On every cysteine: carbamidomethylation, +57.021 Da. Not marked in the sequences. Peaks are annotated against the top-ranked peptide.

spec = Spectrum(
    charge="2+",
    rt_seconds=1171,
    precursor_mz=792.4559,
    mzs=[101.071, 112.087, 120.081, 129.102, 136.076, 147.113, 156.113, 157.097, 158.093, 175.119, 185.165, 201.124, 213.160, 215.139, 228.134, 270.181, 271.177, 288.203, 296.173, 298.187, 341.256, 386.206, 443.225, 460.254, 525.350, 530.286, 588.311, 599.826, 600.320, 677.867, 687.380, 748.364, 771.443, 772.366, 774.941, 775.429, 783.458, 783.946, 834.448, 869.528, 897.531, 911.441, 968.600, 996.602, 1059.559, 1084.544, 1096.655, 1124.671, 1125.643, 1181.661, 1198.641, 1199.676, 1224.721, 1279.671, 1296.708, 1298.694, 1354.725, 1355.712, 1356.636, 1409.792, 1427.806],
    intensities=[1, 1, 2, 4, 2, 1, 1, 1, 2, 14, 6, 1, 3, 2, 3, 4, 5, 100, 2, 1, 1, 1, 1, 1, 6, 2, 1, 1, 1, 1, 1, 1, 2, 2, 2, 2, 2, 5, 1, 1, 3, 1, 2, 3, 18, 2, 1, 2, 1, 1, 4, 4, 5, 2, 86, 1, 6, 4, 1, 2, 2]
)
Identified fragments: 175.119: y1, 288.203: y2, 460.254: y4, 588.311: y5, 687.380: y6, 834.448: y7, 1059.559: y9, 530.286: y9^2+, 213.160: b2, 270.181: b3, 525.350: b5, 897.531: b8, 996.602: b9, 1296.708: b12, 1409.792: b13, 158.093: y1-NH3, 271.177: y2-NH3, 386.206: y3-NH3, 443.225: y4-NH3, 1198.641: y10-NH3, 599.826: y10-NH3^2+, 1354.725: y12-NH3, 677.867: y12-NH3^2+, 1279.671: b12-NH3, 185.165: a2, 968.600: a9, 783.946: precursor-NH3^2+, 129.102: int. GV-CO, 157.097: int. GV, 228.134: int. VQ, 101.071: imm. Q, 112.087: imm. R-NH3, 120.081: imm. F
Peptide call: VIGVRPQFVQGDIR
Conf.: 0.99
Other contenders: none found
Mods: none | Formula: C71H118N22O19 | Theoretical neutral mass: 1582.8944 Da | Precursor error: +1.8 ppm | Cleavages seen: 9 of 13 | Protein match: UDP-glucose 4-epimerase (VC_A0774, Q9KLH0) | Residues: 47-60 | Organism: Vibrio cholerae | Neutral mass: 1582.897 Da | Order taken from the database: V1-I2, V4-R5, P6-Q7, G11-D12

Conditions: Source species: Vibrio cholerae O1 biovar El Tor str. N16961. The sample: strain: N16961; material: membrane fraction; fraction: gel band 10. Peptides were produced with trypsin as the protease. The instrument in this experiment was Orbitrap Fusion Lumos.